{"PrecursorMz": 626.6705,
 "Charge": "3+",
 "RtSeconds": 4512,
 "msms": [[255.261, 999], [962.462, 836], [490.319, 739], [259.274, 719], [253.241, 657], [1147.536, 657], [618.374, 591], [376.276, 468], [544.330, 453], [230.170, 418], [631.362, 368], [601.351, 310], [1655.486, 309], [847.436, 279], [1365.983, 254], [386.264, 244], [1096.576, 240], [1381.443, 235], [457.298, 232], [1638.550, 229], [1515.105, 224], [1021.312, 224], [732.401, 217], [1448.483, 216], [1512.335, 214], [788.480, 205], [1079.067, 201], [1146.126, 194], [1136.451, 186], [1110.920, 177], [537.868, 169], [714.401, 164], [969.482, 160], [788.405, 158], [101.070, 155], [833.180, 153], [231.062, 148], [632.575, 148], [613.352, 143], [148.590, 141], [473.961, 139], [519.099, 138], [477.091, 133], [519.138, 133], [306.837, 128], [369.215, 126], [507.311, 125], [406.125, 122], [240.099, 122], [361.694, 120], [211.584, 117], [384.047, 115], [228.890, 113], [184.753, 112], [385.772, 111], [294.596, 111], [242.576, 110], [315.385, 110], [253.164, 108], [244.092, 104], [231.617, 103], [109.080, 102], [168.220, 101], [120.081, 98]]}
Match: [TMT6plex]-GVASSTDDQGLQNK[TMT6plex] - 99%
Mods: a TMT 6/10/11-plex tag on the N-terminus and a TMT 6/10/11-plex tag on K14 | Calculated monoisotopic mass: 1876.9896 Da | Explained intensity: 40% | Bond coverage: 11 of 13 | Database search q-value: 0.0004 | From protein: Talin (MGAL_10B081162, A0A8B6F0P5) | Protein's organism: Mytilus galloprovincialis | Observed mass: 1876.990 Da
Fragment assignments: 101.070 (immonium Q); 230.170 (intact tag); 376.276 (y1); 386.264 (b2); 457.298 (b3); 490.319 (y2); 544.330 (b4); 601.351 (y3-NH3); 613.352 (b5-H2O); 618.374 (y3); 631.362 (b5); 714.401 (b6-H2O); 788.480 (y5); 847.436 (b7); 962.462 (b8); 1147.536 (b10)

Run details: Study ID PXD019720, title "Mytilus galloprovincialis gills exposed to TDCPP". The sample analysed here came from Mytilus galloprovincialis. Experimental condition: run type: fraction series; material: gills; mixed conditions: control, solvent control (acetone) and TDCPP 10 µg/L at 7 and 28 days; extract: high pH reversed-phase peptide fraction; fraction: fraction 3. Proteins were proteolysed with trypsin. Acquired on LTQ Orbitrap Elite.